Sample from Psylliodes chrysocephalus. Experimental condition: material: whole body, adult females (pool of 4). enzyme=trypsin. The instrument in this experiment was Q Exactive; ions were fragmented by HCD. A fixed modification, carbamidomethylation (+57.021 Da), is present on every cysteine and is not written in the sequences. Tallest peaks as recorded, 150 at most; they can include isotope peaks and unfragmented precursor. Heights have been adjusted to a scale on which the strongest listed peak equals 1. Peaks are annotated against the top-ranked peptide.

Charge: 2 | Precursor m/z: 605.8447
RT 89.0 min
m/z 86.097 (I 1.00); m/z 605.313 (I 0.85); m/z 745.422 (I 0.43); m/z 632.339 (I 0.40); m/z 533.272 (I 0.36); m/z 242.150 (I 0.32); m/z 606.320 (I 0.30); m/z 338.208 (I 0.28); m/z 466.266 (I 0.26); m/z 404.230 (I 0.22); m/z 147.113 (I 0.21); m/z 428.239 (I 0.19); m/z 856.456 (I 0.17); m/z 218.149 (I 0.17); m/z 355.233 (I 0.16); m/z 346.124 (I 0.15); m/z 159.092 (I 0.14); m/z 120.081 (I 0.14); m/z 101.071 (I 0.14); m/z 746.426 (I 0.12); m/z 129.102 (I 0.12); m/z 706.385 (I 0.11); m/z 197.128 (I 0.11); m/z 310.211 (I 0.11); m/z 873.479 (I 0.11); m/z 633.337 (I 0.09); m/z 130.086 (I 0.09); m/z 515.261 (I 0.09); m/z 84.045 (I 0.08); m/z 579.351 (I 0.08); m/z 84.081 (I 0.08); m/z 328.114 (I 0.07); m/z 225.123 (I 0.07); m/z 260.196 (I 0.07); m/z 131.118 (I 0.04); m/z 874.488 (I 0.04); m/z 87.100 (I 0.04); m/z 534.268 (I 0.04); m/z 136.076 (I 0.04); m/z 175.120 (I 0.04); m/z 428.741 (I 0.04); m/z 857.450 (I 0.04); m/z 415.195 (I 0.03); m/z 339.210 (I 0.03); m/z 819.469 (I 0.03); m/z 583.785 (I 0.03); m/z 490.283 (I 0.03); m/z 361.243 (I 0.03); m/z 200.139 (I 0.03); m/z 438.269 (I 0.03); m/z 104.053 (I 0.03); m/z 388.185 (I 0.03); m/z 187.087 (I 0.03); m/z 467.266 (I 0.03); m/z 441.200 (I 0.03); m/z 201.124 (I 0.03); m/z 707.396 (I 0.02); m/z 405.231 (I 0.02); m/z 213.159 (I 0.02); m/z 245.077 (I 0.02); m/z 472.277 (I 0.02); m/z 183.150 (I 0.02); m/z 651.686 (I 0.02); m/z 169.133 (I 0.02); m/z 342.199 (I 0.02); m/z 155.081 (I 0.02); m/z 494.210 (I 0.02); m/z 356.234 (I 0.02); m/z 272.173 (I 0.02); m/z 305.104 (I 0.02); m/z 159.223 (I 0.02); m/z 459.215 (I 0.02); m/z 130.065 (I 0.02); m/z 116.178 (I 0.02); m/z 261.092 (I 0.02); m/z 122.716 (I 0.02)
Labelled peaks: 147.113 = y1 +K; 218.149 = y2 +A; 404.230 = y3 +W; 533.272 = y4 +E; 632.339 = y5 +V; 745.422 = y6 +L; 873.479 = y7 +Q; 225.123 = b2 +(pyro)-QL; 338.208 = b3 +L; 466.266 = b4 +Q; 579.351 = b5 +L; 129.102 = y1-H2O; 130.086 = y1-NH3; 200.139 = y2-H2O; 201.124 = y2-NH3; 515.261 = y4-H2O; 856.456 = y7-NH3; 428.239 = y7-H2O++; 84.045 = a1; 197.128 = a2; 310.211 = a3; 438.269 = a4; 213.159 = internal LV; 242.150 = internal LQ; 355.233 = internal LLQ; 415.195 = internal VEW; 84.081 = imm. K-NH3; 86.097 = imm. L/I; 101.071 = imm. Q; 159.092 = imm. W; 87.100 = imm. L/I isotope; 339.210 = b3 isotope; 356.234 = internal LLQ isotope; 405.231 = y3 isotope; 428.741 = y7-H2O++ isotope; 467.266 = b4 isotope; 633.337 = y5 isotope; 746.426 = y6 isotope; 874.488 = y7 isotope
Plausible peptides: {"(pyro)-QLLQLVEWAK": "near certain"}
Mods: cyclisation to pyroglutamate on the N-terminus
Mass error: -0.8 ppm
Share of listed intensity explained: 70%
Cleavages seen: 8 of 9
Taxon: Psylliodes chrysocephalus
Neutral mass: 1209.675 Da